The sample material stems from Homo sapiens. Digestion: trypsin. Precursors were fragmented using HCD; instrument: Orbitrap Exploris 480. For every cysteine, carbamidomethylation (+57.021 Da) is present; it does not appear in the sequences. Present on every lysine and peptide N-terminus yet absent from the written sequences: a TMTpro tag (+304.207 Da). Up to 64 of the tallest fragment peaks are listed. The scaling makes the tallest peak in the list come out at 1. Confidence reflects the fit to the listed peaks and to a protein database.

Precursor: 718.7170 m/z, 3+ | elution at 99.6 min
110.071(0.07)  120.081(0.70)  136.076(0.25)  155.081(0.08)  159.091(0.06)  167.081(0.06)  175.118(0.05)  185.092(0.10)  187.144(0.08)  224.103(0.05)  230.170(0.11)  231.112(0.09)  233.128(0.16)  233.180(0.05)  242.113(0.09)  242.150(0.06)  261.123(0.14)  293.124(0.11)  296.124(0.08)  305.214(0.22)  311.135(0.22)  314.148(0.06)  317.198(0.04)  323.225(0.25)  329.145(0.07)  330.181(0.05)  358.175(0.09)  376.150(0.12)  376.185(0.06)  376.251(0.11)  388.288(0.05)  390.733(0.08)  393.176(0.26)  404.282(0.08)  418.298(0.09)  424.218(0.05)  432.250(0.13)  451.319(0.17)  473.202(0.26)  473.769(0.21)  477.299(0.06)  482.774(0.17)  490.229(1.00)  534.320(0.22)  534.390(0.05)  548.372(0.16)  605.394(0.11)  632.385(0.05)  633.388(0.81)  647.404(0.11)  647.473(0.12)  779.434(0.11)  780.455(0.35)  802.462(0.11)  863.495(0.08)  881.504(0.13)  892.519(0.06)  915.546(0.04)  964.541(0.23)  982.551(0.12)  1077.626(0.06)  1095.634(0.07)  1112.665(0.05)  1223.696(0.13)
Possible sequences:
- ATGVFTTLQPGSSIPPYN (confidence 99%)
Modified residues: only the fixed ones; Error: -1.7 ppm; Bond coverage: 12 of 17; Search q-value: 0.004; Protein match: Fibronectin (FN1, P02751); Protein positions: 1078-1095
Fragment annotation:
120.081,imm(F)
136.076,imm(Y)
155.081,internal PG
224.103,internal PGS-H2O
233.128,internal PY-CO
242.113,internal PGS
242.150,internal LQ
261.123,internal PY
296.124,y2
305.214,whole tag
329.145,internal PGSS
358.175,internal PPY
376.150,y3-NH3
376.251,b1
393.176,y3
473.202,y4-NH3
477.299,b2
490.229,y4
534.320,b3
605.394,a4
633.388,b4
780.455,b5
863.495,b6-H2O
881.504,b6
964.541,b7-H2O
982.551,b7
1077.626,b8-H2O
1095.634,b8
1223.696,b9